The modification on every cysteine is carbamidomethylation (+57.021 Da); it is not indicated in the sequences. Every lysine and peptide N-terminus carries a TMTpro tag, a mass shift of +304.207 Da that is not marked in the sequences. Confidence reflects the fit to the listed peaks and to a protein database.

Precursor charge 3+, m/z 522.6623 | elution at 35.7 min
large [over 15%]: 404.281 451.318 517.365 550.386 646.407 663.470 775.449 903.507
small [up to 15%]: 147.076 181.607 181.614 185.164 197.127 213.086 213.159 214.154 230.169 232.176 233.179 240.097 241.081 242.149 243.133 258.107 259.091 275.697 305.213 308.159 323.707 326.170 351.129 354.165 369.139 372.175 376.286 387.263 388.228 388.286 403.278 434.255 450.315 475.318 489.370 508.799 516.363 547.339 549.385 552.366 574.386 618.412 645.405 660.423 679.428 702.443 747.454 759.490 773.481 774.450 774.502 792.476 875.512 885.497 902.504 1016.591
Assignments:
ion	m/z
y1 +K	451.318
y2 +V	550.386
y2++	275.697
y3 +L	663.470
b1 +V	404.281
b2 +L	517.365
b3 +E	646.407
b4 +E	775.449
b5 +Q	903.507
b6 +L	1016.591
y4-NH3	774.502
b5-H2O	885.497
a1	376.286
a2	489.370
a3	618.412
a4	747.454
a5	875.512
int(LV-CO)	185.164
int(LV)	213.159
int(QL-CO)	214.154
int(EQ-H2O)	240.097
int(EE-H2O)	241.081
int(QL)	242.149
int(LE)	243.133
int(EQ)	258.107
int(EE)	259.091
int(LEE-H2O)	354.165
int(LEE)	372.175
tag ion	305.213
Proposed sequence: VLEEQLVK - near certain, 99%
PTMs: only the fixed ones
Chemical formula: C59[13C]14H126N12[15N]4O20
Calculated monoisotopic mass: 1564.9685 Da
Precursor error: -2.2 ppm
Explained intensity: 81%
Bond coverage: 7 of 7
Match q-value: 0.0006
Measured neutral mass: 1564.965 Da

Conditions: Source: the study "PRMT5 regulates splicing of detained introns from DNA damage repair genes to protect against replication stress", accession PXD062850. Organism of origin: Homo sapiens. The study asks why Merkel cell carcinoma cells are sensitive to PRMT5 inhibition. Cells were treated with a PRMT5 inhibitor for 4, 8 or 12 days and profiled by multiplexed TMT proteomics, alongside CRISPR screening and transcriptome analysis of detained intron splicing. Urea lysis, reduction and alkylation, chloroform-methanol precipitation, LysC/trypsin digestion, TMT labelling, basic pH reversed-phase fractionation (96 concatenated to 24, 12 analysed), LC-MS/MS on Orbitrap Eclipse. Cleavage enzyme: trypsin. Instrument and fragmentation method: Orbitrap Eclipse, HCD.